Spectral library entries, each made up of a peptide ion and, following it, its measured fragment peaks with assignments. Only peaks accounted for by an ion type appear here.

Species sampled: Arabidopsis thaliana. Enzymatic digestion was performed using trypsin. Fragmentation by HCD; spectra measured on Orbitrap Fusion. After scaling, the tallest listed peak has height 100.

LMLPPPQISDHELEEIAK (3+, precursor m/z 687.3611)
110.071;3 imm. H
129.102;5 y1-H2O
147.113;5 y1
183.148;9 internal LP-CO
195.111;3 internal PP
200.138;3 y2-H2O
211.144;5 internal LP
217.136;70 a2
218.148;11 y2
226.118;8 internal PQ
245.131;57 b2
331.234;5 y3
358.214;7 b3
460.274;5 y4
568.291;43 y15(3+)
589.318;4 y5
702.397;4 y6
706.362;4 y12(2+)
754.882;42 y13(2+)
794.401;10 y14-H2O(2+)
803.408;100 y14(2+)
851.933;92 y15(2+)
908.469;6 y16(2+)
968.500;12 y8
1170.566;7 y10
1283.648;4 y11
1508.749;13 y13
1605.808;5 y14
Reliability: confident, 99%

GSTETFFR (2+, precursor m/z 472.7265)
84.044;11 imm. E-H2O
102.054;6 imm. E
112.086;11 imm. R-NH3
117.065;10 a2
120.081;12 imm. F
145.061;11 b2
158.092;19 y1-NH3
175.119;87 y1
228.097;16 b3-H2O
305.162;6 y2-NH3
322.187;20 y2
391.695;20 y6-H2O(2+)
469.255;35 y3
570.302;100 y4
681.334;21 y5-H2O
699.344;40 y5
800.390;34 y6
Reliability: confident, 99%